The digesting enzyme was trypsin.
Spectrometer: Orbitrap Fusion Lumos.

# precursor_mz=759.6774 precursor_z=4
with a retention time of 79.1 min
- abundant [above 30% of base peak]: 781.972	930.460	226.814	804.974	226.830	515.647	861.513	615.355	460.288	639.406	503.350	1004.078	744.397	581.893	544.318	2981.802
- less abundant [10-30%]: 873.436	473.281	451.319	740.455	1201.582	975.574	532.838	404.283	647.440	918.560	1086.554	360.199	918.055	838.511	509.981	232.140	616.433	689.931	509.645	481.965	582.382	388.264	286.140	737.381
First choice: (+304.21)-VVINK(+304.21)DTTT(+27.99)IIDGVGEEAAIQGR
Confidence: fair, 80%
Also possible: (+304.21)-VVINK(+304.21)DTT(+27.99)TIIDGVGEEAAIQGR - speculative, 5%
Too few site-determining ions to place the modification firmly.
Precursor neutral mass: 3034.680 Da
Peak assignments for the leading candidate: y2 at 232.140, internal-IDG at 286.140, y3 at 360.199, b1 at 404.283, y4 at 473.281, b2 at 503.350, y5 at 544.318, b5^2 at 581.893, y6 at 615.355, b3 at 616.433, b6^2 at 639.406, b7^2 at 689.931, b8^2 at 740.455, y7 at 744.397, b9^2 at 804.974, b10^2 at 861.513, y8 at 873.436, b11^2 at 918.055, b11^2 iso1 at 918.560, y9 at 930.460, b12^2 at 975.574, b13^2 at 1004.078, y11 at 1086.554, y12 at 1201.582